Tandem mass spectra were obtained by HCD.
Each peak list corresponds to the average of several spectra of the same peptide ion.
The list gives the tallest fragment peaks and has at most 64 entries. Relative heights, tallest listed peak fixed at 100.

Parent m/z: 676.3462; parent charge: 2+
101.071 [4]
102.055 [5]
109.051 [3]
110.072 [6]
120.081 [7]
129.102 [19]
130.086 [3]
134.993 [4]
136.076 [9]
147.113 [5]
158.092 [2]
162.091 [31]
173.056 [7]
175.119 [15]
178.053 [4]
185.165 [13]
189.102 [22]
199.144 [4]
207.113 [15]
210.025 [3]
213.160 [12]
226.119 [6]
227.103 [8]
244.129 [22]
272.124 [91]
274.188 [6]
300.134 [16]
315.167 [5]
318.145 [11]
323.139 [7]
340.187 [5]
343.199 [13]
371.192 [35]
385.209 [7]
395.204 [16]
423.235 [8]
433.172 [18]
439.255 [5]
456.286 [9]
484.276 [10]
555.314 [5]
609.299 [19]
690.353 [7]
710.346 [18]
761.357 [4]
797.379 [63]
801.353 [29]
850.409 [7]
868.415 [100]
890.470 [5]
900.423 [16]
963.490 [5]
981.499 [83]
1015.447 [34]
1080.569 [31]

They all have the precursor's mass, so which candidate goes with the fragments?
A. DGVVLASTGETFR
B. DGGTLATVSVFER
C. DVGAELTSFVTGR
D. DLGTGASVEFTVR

Choice A, DGVVLASTGETFR.

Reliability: confident, 99%
Ions assigned:
102.055,E immonium
120.081,F immonium
158.092,y1-NH3
173.056,b2
175.119,y1
185.165,VL-CO internal
199.144,VV internal
213.160,VL internal
244.129,a3
272.124,b3
343.199,a4
371.192,b4
423.235,y3
456.286,a5
484.276,b5
555.314,b6
609.299,y5
710.346,y6
797.379,y7
850.409,y8-H2O
868.415,y8
963.490,y9-H2O
981.499,y9
1080.569,y10